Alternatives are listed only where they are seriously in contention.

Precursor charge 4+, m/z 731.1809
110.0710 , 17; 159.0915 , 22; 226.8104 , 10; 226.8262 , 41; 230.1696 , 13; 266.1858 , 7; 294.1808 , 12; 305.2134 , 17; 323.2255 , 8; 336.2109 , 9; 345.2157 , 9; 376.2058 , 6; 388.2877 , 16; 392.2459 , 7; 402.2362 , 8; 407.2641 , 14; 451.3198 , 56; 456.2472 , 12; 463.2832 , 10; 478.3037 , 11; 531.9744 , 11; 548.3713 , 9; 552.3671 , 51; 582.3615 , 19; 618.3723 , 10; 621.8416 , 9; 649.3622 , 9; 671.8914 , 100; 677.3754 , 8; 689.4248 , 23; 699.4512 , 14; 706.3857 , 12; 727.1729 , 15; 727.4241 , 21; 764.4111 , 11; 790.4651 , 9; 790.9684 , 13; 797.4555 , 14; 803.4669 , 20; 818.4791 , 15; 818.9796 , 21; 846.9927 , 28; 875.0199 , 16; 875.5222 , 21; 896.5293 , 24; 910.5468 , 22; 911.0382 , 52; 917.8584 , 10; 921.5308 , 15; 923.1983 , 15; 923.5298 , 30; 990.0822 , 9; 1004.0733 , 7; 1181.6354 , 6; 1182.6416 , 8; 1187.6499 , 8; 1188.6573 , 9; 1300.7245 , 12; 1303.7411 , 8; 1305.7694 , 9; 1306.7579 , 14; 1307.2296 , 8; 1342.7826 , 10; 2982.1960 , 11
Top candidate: [TMTpro]-SAWGFGK[TMTpro]PPVLAWINHTK[TMTpro] 99%
Elemental formula: C121[13C]21H216N28[15N]6O31 | Theoretical neutral mass: 2920.6897 Da | Matched intensity: 50% | Taxon: Bdellovibrio bacteriovorus
Annotated peaks:
671.8914	b7++
451.3198	y1
552.3671	y2
689.4248	y3
159.0915	W immonium
910.5468	b12++
818.9796	b10++ isotope
875.5222	b11++ isotope
803.4669	y4
305.2134	whole tag
110.0710	H immonium
875.0199	b11++
818.4791	b10++
407.2641	internal PPVL
790.9684	y11++ isotope
294.1808	internal PPV
706.3857	b4
478.3037	internal PPVLA
1342.7826	b7
463.2832	b2
345.2157	y3++
336.2109	y3-H2O++
790.4651	y11++
649.3622	b3
402.2362	y4++
392.2459	b1

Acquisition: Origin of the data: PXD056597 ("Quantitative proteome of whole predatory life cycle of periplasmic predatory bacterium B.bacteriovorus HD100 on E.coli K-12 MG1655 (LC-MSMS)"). The sample was taken from Bdellovibrio bacteriovorus HD100. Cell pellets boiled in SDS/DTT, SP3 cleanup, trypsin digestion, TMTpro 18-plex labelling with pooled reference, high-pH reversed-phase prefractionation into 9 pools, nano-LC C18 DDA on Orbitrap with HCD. The sample: strain: HD100 and K-12 MG1655; material: cell pellet; genotype: wild type; medium: Ca/HEPES buffer. The digesting enzyme was trypsin. Analysis was carried out on Orbitrap Fusion Lumos.